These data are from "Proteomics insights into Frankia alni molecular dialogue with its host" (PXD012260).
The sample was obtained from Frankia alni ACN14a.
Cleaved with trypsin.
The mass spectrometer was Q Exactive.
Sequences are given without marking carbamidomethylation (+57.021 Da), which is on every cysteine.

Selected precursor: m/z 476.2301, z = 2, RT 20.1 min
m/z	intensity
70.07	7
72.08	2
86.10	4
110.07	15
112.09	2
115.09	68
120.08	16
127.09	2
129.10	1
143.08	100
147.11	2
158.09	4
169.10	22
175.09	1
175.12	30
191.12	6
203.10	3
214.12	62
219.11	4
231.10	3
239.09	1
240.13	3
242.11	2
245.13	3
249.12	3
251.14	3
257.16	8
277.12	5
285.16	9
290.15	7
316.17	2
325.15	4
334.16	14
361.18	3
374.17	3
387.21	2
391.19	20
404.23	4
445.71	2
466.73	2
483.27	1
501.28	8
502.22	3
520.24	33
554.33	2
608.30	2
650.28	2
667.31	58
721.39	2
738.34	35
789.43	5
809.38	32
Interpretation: AAAAFETDR
Confidence in the match: 99%
Modifications: none
Precursor error: -0.1 ppm
Organism: Frankia alni
Neutral mass: 950.446 Da
Stretches of unproven order: none
Labelled peaks:
b2	143.08
a2	115.09
b3	214.12
y5	667.31
y6	738.34
y4	520.24
y7	809.38
y1	175.12
y3	391.19
imm F	120.08
y5++	334.16
b4	285.16
a4	257.16
y2	290.15
int AF-CO	191.12
int FE	277.12
int AF	219.11
y5-H2O++	325.15
y1-NH3	158.09
y3-NH3	374.17
int ET-CO	203.10
int ET	231.10
int FE-CO	249.12
int AAAF	361.18
imm R-NH3	112.09
y5-NH3	650.28